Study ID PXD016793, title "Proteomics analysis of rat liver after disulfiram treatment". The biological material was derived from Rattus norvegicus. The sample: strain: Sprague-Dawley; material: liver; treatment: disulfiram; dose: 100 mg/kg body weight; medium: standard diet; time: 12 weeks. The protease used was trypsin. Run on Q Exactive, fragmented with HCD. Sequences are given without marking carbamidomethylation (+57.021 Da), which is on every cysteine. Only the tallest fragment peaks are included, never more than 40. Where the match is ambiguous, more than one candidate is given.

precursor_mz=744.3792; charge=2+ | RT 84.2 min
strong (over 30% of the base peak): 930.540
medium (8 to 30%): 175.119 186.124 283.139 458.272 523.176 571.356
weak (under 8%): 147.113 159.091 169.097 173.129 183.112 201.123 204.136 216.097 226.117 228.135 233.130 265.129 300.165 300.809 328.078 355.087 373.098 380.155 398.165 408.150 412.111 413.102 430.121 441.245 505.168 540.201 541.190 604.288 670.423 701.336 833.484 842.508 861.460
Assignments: 930.54 [y8], 186.12 [int(GK)], 458.27 [y4], 571.36 [y5], 175.12 [y1], 541.19 [b5-NH3], 430.12 [b4], 373.10 [b3], 670.42 [y6], 441.25 [y4-NH3], 833.48 [y7], 540.20 [b5-H2O], 300.17 [int(NGK)], 355.09 [b3-H2O], 412.11 [b4-H2O]
Sequence: (fo)-DDNGKPYVLPSVR (confidence 85%) or something else (confidence 15%)
PTMs: formylation on the N-terminus | Intensity explained: 69% | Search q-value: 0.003 | Measured neutral mass: 1486.744 Da